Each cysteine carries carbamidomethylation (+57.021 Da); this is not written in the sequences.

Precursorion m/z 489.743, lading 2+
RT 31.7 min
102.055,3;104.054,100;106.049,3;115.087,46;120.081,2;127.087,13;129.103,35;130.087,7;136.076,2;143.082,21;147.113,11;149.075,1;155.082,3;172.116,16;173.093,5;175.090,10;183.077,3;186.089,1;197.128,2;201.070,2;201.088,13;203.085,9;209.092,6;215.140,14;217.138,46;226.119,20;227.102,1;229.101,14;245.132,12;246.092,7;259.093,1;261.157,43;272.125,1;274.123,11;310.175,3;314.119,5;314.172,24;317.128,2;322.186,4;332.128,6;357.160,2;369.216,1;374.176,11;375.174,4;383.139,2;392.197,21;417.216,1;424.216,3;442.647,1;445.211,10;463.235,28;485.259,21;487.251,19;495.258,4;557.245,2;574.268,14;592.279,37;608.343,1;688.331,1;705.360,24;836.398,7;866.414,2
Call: AAMIEAMNK
Reliability: 99%
Mods: none; Formula: C40H71N11O13S2; Monoisotopic mass: 977.4674 Da; Cleavages seen: 7 of 8; Protein match: Lipoprotein (FUT82_13940, A0A0B7GWM5); Precursor neutral mass: 977.471 Da; Order not fixed by the main ion series: none
Labelled peaks: imm. M = 104.054, a2 = 115.087, int(MI-CO) = 217.138, y2 = 261.157, y5 = 592.279, y1-H2O = 129.103, y4 = 463.235, int(IEA) = 314.172, y6 = 705.360, b2 = 143.082, y3 = 392.197, y5-H2O = 574.268, int(EA) = 201.088, int(MI) = 245.132, b3 = 274.123, y1 = 147.113, int(MIE) = 374.176, int(AM-CO) = 175.090, int(AMIE) = 445.211, int(AM) = 203.085, int(MN) = 246.092, y1-NH3 = 130.087, y7 = 836.398, int(EAM) = 332.128, int(EAM-H2O) = 314.119, int(EA-CO) = 173.093, y3-NH3 = 375.174, imm. E = 102.055, int(EA-H2O) = 183.077, int(AMN) = 317.128, y6-NH3 = 688.331

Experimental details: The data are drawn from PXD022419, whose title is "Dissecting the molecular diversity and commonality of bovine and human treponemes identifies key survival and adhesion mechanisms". Recorded for this sample: material: cell pellet. The enzyme used for digestion was trypsin. Data were collected on Q Exactive.